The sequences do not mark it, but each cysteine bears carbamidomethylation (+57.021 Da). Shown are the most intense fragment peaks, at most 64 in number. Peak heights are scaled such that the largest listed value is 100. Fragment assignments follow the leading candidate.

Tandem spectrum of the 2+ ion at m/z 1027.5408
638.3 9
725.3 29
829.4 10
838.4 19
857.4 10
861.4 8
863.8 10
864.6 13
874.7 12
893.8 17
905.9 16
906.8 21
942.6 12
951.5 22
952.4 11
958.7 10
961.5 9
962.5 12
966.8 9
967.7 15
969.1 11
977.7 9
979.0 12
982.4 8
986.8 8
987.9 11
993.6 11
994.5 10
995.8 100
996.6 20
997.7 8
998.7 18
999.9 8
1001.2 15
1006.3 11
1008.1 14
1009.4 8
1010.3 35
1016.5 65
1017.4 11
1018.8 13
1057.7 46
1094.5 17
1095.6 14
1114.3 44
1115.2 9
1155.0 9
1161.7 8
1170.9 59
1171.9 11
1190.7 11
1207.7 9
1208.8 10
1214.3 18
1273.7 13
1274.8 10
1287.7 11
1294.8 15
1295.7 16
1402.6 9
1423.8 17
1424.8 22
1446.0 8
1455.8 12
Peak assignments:
y7 864.6
y8 +E 993.6
y9 +T 1094.5
y10 +L 1207.7
y11 +S 1294.8
y12 +E 1423.8
b7-H2O 829.4
b10 or y10-NH3 1190.7
parent-H2O²⁺ 1018.8
y9 13C 1095.6
Peptide matches:
1. LEM[Oxidation]QIESLTEELAYLKK, probability 0.90
Molecular formula: C91H152N20O31S; Monoisotopic mass: 2053.0653 Da; Intensity explained: 12%; Cleavages seen: 6 of 16; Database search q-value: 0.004; Neutral mass: 2053.067 Da; Termini: one end was not made by the enzyme; Residues whose order the peaks leave open: L1-I5, E11-K17

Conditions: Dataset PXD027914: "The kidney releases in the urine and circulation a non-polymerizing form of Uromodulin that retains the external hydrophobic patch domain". Sample species: Homo sapiens. Sample details: method: Orbitrap Fusion Lumos, trypsin digest, CID. Digestion was done with trypsin. Acquired with CID fragmentation. Fragments were measured at unit resolution, so match them within 0.5 m/z.